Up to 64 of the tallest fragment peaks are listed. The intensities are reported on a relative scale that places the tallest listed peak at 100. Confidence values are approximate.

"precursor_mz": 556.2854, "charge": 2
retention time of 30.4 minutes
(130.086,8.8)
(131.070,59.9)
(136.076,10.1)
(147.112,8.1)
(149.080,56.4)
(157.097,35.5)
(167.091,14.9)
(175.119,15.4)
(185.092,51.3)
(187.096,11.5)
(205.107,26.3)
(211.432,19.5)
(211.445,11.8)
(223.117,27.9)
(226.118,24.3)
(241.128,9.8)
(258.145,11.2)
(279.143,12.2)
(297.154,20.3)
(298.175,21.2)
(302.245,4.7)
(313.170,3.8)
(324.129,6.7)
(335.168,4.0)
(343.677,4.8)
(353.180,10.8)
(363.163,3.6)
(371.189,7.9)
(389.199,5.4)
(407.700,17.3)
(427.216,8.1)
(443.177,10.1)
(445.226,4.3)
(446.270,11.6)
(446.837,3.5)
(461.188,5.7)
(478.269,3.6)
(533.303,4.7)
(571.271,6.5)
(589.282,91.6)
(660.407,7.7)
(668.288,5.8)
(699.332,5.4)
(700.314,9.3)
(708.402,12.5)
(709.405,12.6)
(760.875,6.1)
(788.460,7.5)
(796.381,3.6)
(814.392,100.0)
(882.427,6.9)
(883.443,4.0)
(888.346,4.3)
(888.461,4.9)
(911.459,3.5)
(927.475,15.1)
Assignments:
ion	m/z
y1-NH3	130.09
y1	147.11
a2	157.10
b2	185.09
int. PQ	226.12
y2-H2O	258.15
b3	298.18
y7++	407.70
int. PSEE	443.18
int. PLPQP	533.30
y5-H2O	571.27
y5	589.28
int. PQPSEE	668.29
y6-H2O	699.33
y6-NH3	700.31
y7-H2O	796.38
y7	814.39
y8	927.48
Possible peptides:
1) SPLPQPSEEK (prob. 0.90)
Elemental formula: C48H78N12O18 | Mass error: +0.5 ppm | Share of listed intensity explained: 49% | Cleavages seen: 4 of 9 | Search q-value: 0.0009 | Species: Mus musculus | Precursor neutral mass: 1110.556 Da

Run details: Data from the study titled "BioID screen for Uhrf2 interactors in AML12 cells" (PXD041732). The material is from Mus musculus. Recorded for this sample: strain: AML12; material: hepatocyte cell line cells; genotype: doxycycline-inducible Uhrf2-BioID; treatment: doxycycline + MG-132; dose: doxycycline 10 ug/ml, MG-132 5 uM; medium: DMEM, 10% FBS, 1% penicillin/streptomycin, 50 uM biotin; extract: streptavidin pull-down of biotinylated proteins. The protease used was trypsin. Instrument of acquisition: Q Exactive HF.